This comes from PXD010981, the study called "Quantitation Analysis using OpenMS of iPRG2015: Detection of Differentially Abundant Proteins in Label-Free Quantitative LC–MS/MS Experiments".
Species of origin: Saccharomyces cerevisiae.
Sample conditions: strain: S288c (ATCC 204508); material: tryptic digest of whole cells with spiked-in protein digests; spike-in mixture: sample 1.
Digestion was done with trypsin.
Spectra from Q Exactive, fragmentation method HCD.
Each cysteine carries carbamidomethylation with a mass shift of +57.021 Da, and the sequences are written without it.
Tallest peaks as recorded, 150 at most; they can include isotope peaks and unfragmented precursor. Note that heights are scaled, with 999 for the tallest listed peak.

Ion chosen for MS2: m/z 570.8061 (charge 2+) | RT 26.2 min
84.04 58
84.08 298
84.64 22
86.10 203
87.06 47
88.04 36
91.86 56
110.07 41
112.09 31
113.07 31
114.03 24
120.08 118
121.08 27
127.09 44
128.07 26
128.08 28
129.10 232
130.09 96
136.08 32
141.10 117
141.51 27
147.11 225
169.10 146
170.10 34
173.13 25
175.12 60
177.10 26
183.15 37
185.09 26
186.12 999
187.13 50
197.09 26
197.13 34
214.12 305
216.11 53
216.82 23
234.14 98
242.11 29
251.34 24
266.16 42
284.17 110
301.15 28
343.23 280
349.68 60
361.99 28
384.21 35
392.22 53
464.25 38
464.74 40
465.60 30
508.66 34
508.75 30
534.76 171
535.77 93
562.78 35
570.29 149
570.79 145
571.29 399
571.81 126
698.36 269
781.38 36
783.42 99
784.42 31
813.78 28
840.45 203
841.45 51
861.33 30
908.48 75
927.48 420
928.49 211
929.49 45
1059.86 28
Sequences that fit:
- NVSGPSTTLHK (0.90)
Modified residues: none
Molecular formula: C48H81N15O17
Calculated mass: 1139.5935 Da
Mass error: +3.6 ppm
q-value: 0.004
Order not fixed by the main ion series: N1-V2, P5-L9
Fragment assignments: 84.08 -> K-NH3 immonium, 86.10 -> L/I immonium, 87.06 -> a(1), 110.07 -> H immonium, 129.10 -> y(1)-H2O, 130.09 -> y(1)-NH3, 147.11 -> y(1), 185.09 -> int(PS), 186.12 -> a(2), 187.13 -> a(2) M+1, 197.09 -> b(2)-NH3, 214.12 -> b(2), 242.11 -> int(SGP), 266.16 -> y(2)-H2O, 284.17 -> y(2), 301.15 -> b(3), 392.22 -> y(7)^2, 464.25 -> y(9)^2, 783.42 -> y(7), 840.45 -> y(8), 841.45 -> y(8) M+1, 927.48 -> y(9), 928.49 -> y(9) M+1, 929.49 -> y(9) M+2